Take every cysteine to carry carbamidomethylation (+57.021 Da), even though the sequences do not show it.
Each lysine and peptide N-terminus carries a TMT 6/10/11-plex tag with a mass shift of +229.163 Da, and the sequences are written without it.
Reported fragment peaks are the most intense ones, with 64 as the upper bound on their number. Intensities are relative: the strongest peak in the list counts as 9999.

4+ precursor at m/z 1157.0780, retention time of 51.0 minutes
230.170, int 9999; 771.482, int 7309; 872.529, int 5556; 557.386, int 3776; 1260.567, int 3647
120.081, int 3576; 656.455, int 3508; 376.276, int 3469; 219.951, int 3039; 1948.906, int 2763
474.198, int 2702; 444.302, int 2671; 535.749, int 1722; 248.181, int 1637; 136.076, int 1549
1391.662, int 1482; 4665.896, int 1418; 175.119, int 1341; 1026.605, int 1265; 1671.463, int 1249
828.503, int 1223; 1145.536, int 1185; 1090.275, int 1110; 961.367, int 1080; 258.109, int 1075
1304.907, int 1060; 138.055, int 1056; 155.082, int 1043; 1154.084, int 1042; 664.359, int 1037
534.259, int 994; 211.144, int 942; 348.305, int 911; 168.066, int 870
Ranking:
  LTIVDTPGFGDAVNNTECWKPITDYVDQQFEQYFR	0.90
PTMs: only the fixed ones | Theoretical neutral mass: 4624.2626 Da | Explained intensity: 69% | Cleavages seen: 10 of 34 | Taxon: Homo sapiens
Peak annotations:
175.119  y1
1145.536  y8
1260.567  y9
1948.906  y15
444.302  b2
557.386  b3
656.455  b4
771.482  b5
872.529  b6
1026.605  b8
155.082  internal-PG
211.144  internal-PI
258.109  internal-EQ
474.198  internal-PGFGD
120.081  Imm-F
136.076  Imm-Y
230.170  intact tag

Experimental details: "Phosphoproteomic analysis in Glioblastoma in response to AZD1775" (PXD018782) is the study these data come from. The sample material stems from Homo sapiens. The study characterises how the WEE1 inhibitor AZD1775 changes tyrosine and motif-specific serine/threonine phosphorylation in glioblastoma patient-derived xenograft lines. Tumour tissue samples were TMT-labelled and multiplexed, then phosphopeptides were enriched and measured by LC-MS/MS, so each run holds several treatment conditions. Peptides were generated by digestion with trypsin. The fragments were produced by HCD.